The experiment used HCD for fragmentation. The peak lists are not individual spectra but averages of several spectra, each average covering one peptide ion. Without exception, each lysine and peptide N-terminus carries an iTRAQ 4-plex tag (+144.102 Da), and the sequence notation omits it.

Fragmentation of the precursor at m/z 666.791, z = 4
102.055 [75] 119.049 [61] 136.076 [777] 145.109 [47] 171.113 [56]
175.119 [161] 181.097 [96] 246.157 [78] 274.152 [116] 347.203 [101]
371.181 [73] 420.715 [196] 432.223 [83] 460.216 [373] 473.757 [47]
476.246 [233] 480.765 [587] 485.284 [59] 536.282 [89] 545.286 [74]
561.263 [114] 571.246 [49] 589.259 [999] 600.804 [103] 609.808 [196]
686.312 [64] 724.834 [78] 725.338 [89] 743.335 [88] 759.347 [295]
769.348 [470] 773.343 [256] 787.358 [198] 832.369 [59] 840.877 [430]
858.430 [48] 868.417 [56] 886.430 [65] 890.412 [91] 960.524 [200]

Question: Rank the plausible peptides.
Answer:
#1 EGEEPTVYS[Phospho]DDEEPKDETAR [high, 99%]

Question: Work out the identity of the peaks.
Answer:
imm(E)	102.055
imm(Y)	136.076
tag ion	145.109
y1	175.119
y2	246.157
b1	274.152
y3	347.203
b3	460.216
y4	476.246
y7++	480.765
int. PKD	485.284
y8-H2O++	536.282
y8++	545.286
a4	561.263
b4-H2O	571.246
b4	589.259
y9-H2O++	600.804
y9++	609.808
b5	686.312
y11++	724.834
y11++ iso1	725.338
y12-H3PO4++	759.347
b6-H2O	769.348
b6	787.358
y13-H3PO4++	840.877
a7	858.430
b7-H2O	868.417
b7	886.430
y14-H3PO4++	890.412
y7	960.524